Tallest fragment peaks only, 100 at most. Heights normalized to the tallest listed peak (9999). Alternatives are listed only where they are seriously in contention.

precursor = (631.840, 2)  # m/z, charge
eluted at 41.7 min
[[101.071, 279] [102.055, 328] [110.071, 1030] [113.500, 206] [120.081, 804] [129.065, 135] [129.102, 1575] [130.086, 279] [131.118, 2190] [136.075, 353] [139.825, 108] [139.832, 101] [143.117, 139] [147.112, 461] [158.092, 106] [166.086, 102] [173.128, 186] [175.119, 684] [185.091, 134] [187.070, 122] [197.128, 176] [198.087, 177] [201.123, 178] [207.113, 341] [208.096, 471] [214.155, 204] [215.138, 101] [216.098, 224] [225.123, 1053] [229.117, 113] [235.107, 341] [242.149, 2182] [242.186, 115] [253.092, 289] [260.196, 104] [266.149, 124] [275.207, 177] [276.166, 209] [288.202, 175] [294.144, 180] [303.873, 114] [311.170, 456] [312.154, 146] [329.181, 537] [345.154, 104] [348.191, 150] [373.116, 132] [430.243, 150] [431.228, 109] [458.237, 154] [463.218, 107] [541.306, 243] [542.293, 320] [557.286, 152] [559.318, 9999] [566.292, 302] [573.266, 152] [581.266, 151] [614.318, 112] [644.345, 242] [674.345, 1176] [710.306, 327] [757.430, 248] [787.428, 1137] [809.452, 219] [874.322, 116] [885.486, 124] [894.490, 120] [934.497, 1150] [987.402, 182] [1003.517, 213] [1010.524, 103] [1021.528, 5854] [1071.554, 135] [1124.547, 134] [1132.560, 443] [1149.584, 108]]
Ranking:
1. LQSFLDPSVTR (0.99)
PTMs: none
Molecular formula: C56H91N15O18
Calculated mass: 1261.6667 Da
Explained intensity: 71%
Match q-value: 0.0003
Protein match: Formin-like protein 3 (FMNL3, Q8IVF7)
Species: Homo sapiens
Observed mass: 1261.665 Da
Order taken from the database: P7-V9
Peak identities: 175.119 is y1, 276.166 is y2, 559.318 is y5, 674.345 is y6, 787.428 is y7, 934.497 is y8, 1021.528 is y9, 1149.584 is y10, 242.149 is b2, 329.181 is b3, 158.092 is y1-17, 541.306 is y5-18, 542.293 is y5-17, 1003.517 is y9-18, 1132.560 is y10-17, 566.292 is y10-18(2+), 225.123 is b2-17, 311.170 is b3-18, 312.154 is b3-17, 458.237 is b4-18, 214.155 is a2, 173.128 is int(VT-28), 185.091 is int(PS), 198.087 is int(QS-18), 201.123 is int(VT), 207.113 is int(SF-28), 216.098 is int(QS), 229.117 is int(LD), 235.107 is int(SF), 348.191 is int(SFL), 463.218 is int(SFLD), 101.071 is immonium Q, 120.081 is immonium F

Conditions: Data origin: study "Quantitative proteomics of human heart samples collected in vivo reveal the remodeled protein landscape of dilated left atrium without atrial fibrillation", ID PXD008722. Material from Homo sapiens was analysed. The sample: material: right atrium biopsy; clinical group: mitral valve regurgitation; fraction: 11. Proteins were digested with trypsin. The mass spectrometer used was Q Exactive, with HCD as the fragmentation method.